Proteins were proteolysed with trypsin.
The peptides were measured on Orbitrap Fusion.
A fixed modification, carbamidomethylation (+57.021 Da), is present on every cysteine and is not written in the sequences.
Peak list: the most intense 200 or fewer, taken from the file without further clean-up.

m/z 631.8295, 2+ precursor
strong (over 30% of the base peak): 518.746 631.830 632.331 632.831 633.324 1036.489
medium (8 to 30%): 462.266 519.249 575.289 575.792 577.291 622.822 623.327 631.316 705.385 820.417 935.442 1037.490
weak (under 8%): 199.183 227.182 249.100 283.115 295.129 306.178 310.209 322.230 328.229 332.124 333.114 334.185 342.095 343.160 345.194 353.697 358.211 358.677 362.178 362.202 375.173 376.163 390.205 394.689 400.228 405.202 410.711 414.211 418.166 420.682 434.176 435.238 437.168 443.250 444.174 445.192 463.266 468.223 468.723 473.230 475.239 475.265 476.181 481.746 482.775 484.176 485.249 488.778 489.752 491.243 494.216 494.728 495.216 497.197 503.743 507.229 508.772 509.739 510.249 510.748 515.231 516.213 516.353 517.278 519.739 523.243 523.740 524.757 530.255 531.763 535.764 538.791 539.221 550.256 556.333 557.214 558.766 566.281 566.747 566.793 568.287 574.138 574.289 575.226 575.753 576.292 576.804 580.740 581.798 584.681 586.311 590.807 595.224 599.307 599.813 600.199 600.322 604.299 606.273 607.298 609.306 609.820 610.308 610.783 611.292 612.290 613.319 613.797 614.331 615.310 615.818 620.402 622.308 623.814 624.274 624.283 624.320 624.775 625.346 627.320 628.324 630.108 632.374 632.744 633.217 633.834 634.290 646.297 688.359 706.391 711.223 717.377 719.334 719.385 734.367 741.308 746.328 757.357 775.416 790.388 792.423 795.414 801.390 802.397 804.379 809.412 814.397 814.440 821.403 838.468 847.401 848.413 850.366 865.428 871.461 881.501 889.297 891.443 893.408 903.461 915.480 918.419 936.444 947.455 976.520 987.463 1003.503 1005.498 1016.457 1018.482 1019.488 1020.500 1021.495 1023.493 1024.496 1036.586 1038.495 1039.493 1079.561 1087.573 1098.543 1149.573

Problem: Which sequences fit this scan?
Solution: IITDDKDSSIR [99%]

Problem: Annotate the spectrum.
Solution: 631.830 parent^2, 632.331 parent^2 13C, 1036.489 y(9), 632.831 parent^2 13C2, 518.746 y(9)^2, 1037.490 y(9) 13C, 519.249 y(9)^2 13C, 575.289 y(10)^2, 575.792 y(10)^2 13C, 622.822 parent-H2O^2, 577.291 y(5), 705.385 y(6), 820.417 y(7), 935.442 y(8), 462.266 y(4), 623.327 parent-H2O^2 13C, 576.292 y(10)^2 13C2, 468.223 y(8)^2, 509.739 y(9)-H2O^2, 936.444 y(8) 13C, 706.391 y(6) 13C, 1038.495 y(9) 13C2, 566.281 y(10)-H2O^2, 802.397 y(7)-H2O, 410.711 y(7)^2, 463.266 y(4) 13C, 445.192 internal ITDD, 468.723 y(8)^2 13C, 1149.573 y(10), 688.359 y(6)-NH3, 443.250 b(4), 1018.482 y(9)-H2O, 199.183 a(2), 310.209 b(3)-H2O, 918.419 y(8)-NH3, 1039.493 y(9) 13C3, 801.390 b(7), 358.211 y(3)-NH3

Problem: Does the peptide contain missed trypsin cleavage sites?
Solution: No cut occurred after K6, so the count is 1.

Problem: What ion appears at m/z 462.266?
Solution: At m/z 462.266 the ion is y(4), which denotes the last 4 residues (SSIR), charge 1+.

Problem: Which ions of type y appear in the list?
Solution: y4, y5, y6, y7, y8, y9 and y10.